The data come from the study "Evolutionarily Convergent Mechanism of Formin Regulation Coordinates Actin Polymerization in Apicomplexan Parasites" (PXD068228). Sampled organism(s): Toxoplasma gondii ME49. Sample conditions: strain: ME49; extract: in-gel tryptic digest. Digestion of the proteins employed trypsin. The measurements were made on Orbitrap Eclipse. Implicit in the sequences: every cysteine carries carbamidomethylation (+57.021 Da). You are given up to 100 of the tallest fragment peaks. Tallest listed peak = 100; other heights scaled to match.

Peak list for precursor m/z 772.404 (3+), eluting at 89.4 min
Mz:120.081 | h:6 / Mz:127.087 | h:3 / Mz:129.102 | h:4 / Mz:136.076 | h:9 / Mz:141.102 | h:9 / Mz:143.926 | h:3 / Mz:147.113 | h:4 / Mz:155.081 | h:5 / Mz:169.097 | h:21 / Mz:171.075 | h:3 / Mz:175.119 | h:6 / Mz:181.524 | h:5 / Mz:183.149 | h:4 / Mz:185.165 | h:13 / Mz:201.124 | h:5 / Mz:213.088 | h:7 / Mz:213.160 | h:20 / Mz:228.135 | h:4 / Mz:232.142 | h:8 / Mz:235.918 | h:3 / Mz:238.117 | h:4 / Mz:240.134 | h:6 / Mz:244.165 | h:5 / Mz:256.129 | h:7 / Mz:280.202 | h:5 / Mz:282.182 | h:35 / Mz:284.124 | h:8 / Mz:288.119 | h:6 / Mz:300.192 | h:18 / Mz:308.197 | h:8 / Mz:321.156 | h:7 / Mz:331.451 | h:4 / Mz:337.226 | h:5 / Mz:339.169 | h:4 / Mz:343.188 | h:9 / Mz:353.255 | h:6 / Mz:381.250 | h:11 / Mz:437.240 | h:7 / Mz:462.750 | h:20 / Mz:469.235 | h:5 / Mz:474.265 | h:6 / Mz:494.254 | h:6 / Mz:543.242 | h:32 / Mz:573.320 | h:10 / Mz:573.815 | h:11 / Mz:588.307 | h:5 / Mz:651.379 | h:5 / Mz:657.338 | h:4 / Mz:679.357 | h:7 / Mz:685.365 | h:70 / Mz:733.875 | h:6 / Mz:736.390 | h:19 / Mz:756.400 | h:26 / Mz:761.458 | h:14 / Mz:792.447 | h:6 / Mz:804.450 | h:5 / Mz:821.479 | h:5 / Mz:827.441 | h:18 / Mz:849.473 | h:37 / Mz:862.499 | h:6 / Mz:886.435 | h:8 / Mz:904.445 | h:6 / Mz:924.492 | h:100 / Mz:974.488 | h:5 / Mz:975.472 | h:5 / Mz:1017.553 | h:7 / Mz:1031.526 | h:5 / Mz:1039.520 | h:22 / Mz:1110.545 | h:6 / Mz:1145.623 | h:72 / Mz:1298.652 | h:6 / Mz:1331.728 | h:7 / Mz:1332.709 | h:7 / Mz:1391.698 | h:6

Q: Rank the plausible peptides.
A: GPPIEELLPASTADPAAPNLEGR (0.99)

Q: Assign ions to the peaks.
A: 127.087 a2; 141.102 internal PA-CO; 155.081 b2; 169.097 internal PA; 175.119 y1; 213.088 internal DP; 228.135 internal NL; 232.142 y2; 238.117 internal PAS-H2O; 240.134 internal PAA; 256.129 internal PAS; 282.182 internal LPA; 284.124 internal ADP; 288.119 internal TAD; 308.197 internal PPI; 343.188 y6++; 437.240 internal PPIE; 462.750 y9++; 474.265 y4; 494.254 b5; 543.242 internal PASTAD; 588.307 y5; 685.365 y6; 733.875 y15++; 736.390 b7; 756.400 y7; 821.479 a8; 827.441 y8; 849.473 b8; 924.492 y9; 1017.553 b10; 1039.520 y10; 1110.545 y11; 1298.652 y13; 1391.698 b14

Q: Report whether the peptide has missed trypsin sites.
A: It has none.